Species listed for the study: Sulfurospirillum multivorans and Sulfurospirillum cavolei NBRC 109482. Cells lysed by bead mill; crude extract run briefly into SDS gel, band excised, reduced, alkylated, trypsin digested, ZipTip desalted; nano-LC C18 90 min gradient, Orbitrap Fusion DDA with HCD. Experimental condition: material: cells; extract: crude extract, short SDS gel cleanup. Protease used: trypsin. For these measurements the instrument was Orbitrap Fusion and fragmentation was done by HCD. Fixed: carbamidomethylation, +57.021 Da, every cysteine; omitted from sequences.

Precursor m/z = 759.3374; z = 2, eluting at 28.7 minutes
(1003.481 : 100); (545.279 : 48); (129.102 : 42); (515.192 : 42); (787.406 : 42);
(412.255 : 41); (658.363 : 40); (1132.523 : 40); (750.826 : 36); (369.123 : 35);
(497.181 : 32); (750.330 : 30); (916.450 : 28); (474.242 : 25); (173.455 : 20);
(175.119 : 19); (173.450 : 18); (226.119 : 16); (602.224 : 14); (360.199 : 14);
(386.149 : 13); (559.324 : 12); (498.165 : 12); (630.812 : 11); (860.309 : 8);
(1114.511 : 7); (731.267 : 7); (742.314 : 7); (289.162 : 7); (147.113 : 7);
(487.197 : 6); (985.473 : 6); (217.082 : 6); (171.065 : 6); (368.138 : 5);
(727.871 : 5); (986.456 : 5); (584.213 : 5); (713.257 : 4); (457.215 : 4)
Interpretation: CN[Ammonia-loss]KESEELANANR
Estimated probability: 90%
Mods: ammonia loss on N2
Chemical formula: C59H96N20O25S
Calculated mass: 1516.6576 Da
Precursor mass error: +1.7 ppm
Bonds covered: 11 of 12
Protein match: Diguanylate cyclase (SMUL_2727, A0AA86DZ46)
Observed mass: 1516.660 Da
Order taken from the database: C1-N2
Ion assignments: {"y(9)": 1003.481, "y(5)": 545.279, "b(4)": 515.192, "y(7)": 787.406, "y(6)": 658.363, "y(10)": 1132.523, "prec-NH3(2+)": 750.826, "b(3)-NH3": 369.123, "b(4)-H2O": 497.181, "prec-H2O(2+)": 750.330, "y(8)": 916.450, "y(4)": 474.242, "y(1)": 175.119, "int. N[Ammonia-loss]K": 226.119, "b(5)": 602.224, "y(3)": 360.199, "b(3)": 386.149, "b(4)-NH3": 498.165, "y(11)(2+)": 630.812, "b(7)": 860.309, "y(10)-H2O": 1114.511, "b(6)": 731.267, "y(2)": 289.162, "b(8)(2+)": 487.197, "y(9)-H2O": 985.473, "int. ES": 217.082, "b(3)-H2O": 368.138, "y(9)-NH3": 986.456, "b(5)-H2O": 584.213, "b(6)-H2O": 713.257, "y(4)-NH3": 457.215}